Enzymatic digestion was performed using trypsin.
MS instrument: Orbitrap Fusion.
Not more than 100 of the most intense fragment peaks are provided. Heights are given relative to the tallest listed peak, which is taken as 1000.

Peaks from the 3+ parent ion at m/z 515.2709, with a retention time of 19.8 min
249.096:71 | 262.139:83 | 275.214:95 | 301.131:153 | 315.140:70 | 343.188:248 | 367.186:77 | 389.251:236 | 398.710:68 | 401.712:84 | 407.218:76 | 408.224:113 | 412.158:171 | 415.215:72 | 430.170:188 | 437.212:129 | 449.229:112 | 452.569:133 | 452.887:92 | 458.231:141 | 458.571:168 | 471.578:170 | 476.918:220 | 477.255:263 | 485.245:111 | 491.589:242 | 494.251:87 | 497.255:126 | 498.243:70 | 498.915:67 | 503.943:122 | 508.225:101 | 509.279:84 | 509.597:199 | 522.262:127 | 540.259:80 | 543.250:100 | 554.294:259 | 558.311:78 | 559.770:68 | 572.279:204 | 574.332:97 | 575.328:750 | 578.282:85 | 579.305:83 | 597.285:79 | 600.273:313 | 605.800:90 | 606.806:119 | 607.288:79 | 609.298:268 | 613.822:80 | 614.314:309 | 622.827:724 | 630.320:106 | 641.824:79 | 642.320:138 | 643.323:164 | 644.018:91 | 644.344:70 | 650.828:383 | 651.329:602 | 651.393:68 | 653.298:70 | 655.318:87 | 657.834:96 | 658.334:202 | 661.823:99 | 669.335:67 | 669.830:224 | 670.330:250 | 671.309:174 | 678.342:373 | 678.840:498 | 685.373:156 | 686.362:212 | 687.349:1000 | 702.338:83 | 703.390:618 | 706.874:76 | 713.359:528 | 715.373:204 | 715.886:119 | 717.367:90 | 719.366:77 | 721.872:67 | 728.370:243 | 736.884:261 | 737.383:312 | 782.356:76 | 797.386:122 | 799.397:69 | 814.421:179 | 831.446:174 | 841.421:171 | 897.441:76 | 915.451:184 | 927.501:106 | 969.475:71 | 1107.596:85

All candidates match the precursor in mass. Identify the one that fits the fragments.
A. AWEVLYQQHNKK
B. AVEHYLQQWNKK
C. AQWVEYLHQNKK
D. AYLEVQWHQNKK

Answer: B (AVEHYLQQWNKK).

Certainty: 0.99
What each peak is: int. HY 301.131; y3 389.251; int. EHY-H2O 412.158; int. EHY 430.170; b4 437.212; y10 3+ 458.571; b8 2+ 485.245; y11 3+ 491.589; precursor-NH3 3+ 509.597; int. EHYL 543.250; y8 2+ 554.294; y4-NH3 558.311; a5 572.279; y4 575.328; b9 2+ 578.282; b5 600.273; y9-NH3 2+ 614.314; y9 2+ 622.827; y10-H2O 2+ 678.342; y10-NH3 2+ 678.840; y5-NH3 686.362; y10 2+ 687.349; y5 703.390; b6 713.359; y11-NH3 2+ 728.370; y11 2+ 736.884; y11 2+ isotope 737.383; y6-NH3 814.421; y6 831.446; b7 841.421; y7-NH3 927.501; b8 969.475; y8 1107.596